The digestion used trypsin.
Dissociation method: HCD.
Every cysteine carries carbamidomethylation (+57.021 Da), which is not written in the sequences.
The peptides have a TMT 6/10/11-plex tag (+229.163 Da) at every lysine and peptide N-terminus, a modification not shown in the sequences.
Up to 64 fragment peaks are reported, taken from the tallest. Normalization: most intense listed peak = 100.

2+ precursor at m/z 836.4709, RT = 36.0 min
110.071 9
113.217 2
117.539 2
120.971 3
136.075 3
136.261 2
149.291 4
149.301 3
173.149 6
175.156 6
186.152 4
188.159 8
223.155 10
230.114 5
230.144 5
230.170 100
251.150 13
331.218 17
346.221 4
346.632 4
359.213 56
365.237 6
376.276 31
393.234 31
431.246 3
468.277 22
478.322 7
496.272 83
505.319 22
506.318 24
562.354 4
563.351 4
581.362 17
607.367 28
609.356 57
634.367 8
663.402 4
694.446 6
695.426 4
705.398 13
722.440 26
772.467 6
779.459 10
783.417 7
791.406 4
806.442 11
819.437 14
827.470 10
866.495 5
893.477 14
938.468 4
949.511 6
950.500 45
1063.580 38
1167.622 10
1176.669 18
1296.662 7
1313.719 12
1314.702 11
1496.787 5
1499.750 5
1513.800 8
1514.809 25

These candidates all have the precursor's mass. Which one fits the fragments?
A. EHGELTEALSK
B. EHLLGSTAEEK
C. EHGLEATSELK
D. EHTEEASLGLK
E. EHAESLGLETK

Pick B, EHLLGSTAEEK. b and y ions with a match: 6 for A, 18 for B, 6 for C, 6 for D and 6 for E.

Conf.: 99%
Fragment matches:
imm H	110.07
internal HL-CO	223.16
cleaved tag	230.17
internal HL	251.15
a1	331.22
b1	359.21
y1	376.28
a2	468.28
b2	496.27
y2	505.32
a3	581.36
b3	609.36
y3	634.37
a4	694.45
y4	705.40
b4	722.44
b5	779.46
y5	806.44
parent-H2O++	827.47
b6	866.50
y6	893.48
y7	950.50
y8	1063.58
b9	1167.62
y9	1176.67
b10	1296.66
y10	1313.72